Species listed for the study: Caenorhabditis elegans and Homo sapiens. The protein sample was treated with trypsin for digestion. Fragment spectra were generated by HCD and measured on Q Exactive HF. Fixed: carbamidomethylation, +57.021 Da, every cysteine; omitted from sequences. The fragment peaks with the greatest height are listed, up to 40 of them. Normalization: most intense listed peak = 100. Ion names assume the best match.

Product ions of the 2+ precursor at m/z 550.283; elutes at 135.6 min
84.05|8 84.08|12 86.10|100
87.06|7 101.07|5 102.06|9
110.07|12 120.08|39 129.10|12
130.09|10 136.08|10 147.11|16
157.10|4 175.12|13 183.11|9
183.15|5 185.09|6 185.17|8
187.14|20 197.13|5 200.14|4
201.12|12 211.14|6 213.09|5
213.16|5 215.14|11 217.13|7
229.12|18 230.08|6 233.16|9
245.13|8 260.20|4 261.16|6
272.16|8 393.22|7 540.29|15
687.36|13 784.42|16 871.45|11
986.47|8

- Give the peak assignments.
  y1 +R	175.12
y3 +FA	393.22
y4 +F	540.29
y5 +F	687.36
y6 +P	784.42
y7 +S	871.45
y8 +D	986.47
b2 +ID	229.12
a2	201.12
int SP-28	157.10
int SP	185.09
int PF-28	217.13
int PF	245.13
imm L/I	86.10
imm F	120.08

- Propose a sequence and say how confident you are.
  * IDSPFFFAR (prob. 99%)

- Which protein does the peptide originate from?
  CRAL-TRIO domain-containing protein (CELE_T03F7.7, Q8I4G3, Caenorhabditis elegans), residues 33 to 41.